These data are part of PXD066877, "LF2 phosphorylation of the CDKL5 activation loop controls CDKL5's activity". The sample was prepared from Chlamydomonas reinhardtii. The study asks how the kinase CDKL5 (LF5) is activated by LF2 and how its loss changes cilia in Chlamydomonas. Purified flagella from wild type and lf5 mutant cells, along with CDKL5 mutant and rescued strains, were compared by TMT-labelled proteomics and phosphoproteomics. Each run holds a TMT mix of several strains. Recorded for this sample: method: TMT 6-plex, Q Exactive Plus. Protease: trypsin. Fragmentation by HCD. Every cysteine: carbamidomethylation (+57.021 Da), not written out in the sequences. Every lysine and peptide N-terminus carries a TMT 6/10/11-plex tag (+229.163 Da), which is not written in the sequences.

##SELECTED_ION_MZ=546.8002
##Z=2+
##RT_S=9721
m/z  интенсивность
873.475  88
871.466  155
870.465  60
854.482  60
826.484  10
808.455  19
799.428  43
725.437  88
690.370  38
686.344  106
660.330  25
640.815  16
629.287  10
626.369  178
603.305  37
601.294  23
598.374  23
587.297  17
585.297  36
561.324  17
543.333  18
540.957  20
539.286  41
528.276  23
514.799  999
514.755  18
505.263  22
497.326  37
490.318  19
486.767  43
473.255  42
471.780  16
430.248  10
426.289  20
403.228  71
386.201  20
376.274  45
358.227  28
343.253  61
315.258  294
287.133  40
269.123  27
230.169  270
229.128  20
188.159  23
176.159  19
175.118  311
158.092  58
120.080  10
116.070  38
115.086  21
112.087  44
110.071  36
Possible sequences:
1. IM(+15.99)AEVER, 98%
Elemental formula: C43[13C]4H82N11[15N]O15S | Precursor mass error: +1.0 ppm | Bond coverage: 5 of 6 | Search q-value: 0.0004 | Precursor neutral mass: 1091.586 Da | Order taken from the database: V5-E6
Assigned peaks: imm. R-NH3 at 112.087; y1-NH3+ at 158.092; y1+ at 175.118; intact tag at 230.169; y2-NH3+ at 287.133; a1+ at 315.258; b1+ at 343.253; y3-NH3+ at 386.201; y3+ at 403.228; b2-CH4SO+ at 426.289; b3-CH4SO+ at 497.326; prec-CH4SO++ at 514.799; b3+ at 561.324; y5-H2O+ at 585.297; y5+ at 603.305; b4-CH4SO+ at 626.369; y6-CH4SO+ at 686.344; b4+ at 690.370; b5-CH4SO+ at 725.437; b6-CH4SO+ at 854.482